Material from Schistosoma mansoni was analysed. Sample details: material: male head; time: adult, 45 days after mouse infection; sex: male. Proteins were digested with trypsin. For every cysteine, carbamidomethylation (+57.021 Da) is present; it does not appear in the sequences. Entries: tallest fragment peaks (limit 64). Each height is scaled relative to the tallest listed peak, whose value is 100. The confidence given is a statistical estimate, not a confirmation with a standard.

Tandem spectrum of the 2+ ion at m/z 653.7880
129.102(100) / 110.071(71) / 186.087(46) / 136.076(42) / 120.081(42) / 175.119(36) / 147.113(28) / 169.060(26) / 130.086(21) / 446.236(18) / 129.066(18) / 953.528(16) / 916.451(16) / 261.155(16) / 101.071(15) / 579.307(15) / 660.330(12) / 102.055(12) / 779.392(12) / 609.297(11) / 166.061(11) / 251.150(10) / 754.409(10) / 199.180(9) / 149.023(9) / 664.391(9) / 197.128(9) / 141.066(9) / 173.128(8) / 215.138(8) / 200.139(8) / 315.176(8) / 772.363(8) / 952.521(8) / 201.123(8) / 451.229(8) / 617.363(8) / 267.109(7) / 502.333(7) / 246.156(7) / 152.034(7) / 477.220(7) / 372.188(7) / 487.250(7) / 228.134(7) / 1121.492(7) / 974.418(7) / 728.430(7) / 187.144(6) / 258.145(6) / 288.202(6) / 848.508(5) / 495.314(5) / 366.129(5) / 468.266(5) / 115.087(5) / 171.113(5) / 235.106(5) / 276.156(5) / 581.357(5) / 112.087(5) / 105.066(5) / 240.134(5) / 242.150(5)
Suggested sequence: GQFSDYYGQNK - 0.99
Elemental formula: C58H79N15O20; Theoretical neutral mass: 1305.5626 Da; Bond coverage: 7 of 10; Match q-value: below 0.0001; Species: Schistosoma mansoni; Residues the ladder does not order: G1-Q2, S4-D5, G8-Q9
Annotation:
* 101.07 = imm Q
* 120.08 = imm F
* 129.10 = y1-H2O
* 130.09 = y1-NH3
* 136.08 = imm Y
* 147.11 = y1
* 169.06 = b2-NH3
* 186.09 = b2
* 261.16 = y2
* 366.13 = SDY internal
* 372.19 = y3-NH3
* 446.24 = y4
* 609.30 = y5
* 772.36 = y6
* 974.42 = y8
* 1121.49 = y9